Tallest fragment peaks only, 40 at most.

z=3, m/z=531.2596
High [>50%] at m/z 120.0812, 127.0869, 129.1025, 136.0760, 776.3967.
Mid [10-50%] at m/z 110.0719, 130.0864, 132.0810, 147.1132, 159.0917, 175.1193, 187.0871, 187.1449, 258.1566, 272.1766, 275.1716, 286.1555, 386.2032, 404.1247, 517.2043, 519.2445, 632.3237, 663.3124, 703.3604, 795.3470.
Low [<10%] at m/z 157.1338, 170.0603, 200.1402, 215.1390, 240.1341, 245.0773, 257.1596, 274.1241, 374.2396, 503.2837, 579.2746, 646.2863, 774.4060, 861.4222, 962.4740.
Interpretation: YKEYFSAALDEQK, 99%
Modifications: none; Molecular formula: C73H106N16O24; Monoisotopic mass: 1590.7566 Da; Precursor error: +0.2 ppm; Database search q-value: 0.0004; Neutral mass: 1590.757 Da; Residues whose order the peaks leave open: Y1-F5, D10-E11
Fragment assignments: 120.0812 F immonium, 129.1025 y1-H2O, 130.0864 y1-NH3, 136.0760 Y immonium, 147.1132 y1, 257.1596 y2-H2O, 275.1716 y2, 386.2032 y3-H2O, 519.2445 y4, 632.3237 y5, 703.3604 y6, 774.4060 y7, 861.4222 y8

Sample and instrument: The sample is from Arabidopsis thaliana. Liquid-grown seedling roots treated with NAA; DTSSP crosslinking, microsome solubilisation in CHAPS, anti-GFP magnetic bead co-IP; short SDS-PAGE, in-gel trypsin digestion; C18 nanoLC 60 min gradient, Q Exactive HF, top-12 HCD. Experimental condition: strain: Col-0; material: roots; treatment: naphthyl acetic acid; dose: 5 µM; time: 3 days after treatment (17 days growth); medium: 0.3x Murashige and Skoog, 1% sucrose, liquid; extract: anti-GFP co-immunoprecipitation of crosslinked microsomes. Enzyme: trypsin.